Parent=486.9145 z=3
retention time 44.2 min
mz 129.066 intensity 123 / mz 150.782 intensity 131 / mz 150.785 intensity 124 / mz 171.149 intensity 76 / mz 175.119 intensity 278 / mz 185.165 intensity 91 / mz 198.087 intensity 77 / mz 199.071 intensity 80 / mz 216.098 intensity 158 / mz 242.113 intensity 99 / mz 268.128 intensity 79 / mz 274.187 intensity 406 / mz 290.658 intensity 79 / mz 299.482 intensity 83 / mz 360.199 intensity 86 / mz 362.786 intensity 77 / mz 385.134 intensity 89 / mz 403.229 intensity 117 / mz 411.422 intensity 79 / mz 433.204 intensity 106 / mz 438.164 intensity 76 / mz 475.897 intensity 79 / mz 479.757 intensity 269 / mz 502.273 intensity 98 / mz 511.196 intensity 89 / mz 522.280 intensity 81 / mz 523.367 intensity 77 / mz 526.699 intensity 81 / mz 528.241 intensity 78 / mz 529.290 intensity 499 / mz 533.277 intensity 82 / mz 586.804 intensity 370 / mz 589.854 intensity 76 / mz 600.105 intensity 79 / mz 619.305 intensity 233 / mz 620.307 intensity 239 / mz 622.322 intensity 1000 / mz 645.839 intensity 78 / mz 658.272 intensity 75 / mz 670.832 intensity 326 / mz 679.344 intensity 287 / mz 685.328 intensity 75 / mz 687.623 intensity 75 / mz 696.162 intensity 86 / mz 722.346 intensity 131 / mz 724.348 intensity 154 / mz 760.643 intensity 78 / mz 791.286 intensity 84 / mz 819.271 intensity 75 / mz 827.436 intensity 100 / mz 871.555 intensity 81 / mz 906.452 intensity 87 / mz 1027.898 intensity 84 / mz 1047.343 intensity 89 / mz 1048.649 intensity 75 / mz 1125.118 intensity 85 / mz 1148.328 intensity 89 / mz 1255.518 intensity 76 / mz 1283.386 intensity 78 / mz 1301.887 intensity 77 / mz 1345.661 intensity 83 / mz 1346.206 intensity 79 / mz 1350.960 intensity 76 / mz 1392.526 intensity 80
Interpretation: TNADVNAVRDEVR (almost certain, 99%)
Mods: none | Formula: C58H99N21O23 | Calculated monoisotopic mass: 1457.7223 Da | Precursor error: -0.4 ppm | Intensity explained: 47% | Backbone bonds with an ion: 8 of 12 | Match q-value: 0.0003 | Measured neutral mass: 1457.722 Da
Labelled peaks:
| m/z | ion |
|---|---|
| 622.322 | y11++ |
| 529.290 | y9++ |
| 274.187 | y2 |
| 586.804 | y10++ |
| 670.832 | y12-NH3++ |
| 679.344 | y12++ |
| 175.119 | y1 |
| 479.757 | y8++ |
| 216.098 | b2 |
| 403.229 | y3 |
| 827.436 | y7-NH3 |
| 385.134 | b4-NH3 |
| 199.071 | b2-NH3 |
| 198.087 | b2-H2O |

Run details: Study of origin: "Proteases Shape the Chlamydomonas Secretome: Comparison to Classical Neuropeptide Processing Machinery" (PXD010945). organism=Chlamydomonas reinhardtii. Recorded for this sample: material: soluble secretome of mating gametes; extract: SDS-PAGE gel slice, tryptic digest. The proteins had been digested by trypsin. Instrument | Orbitrap Fusion.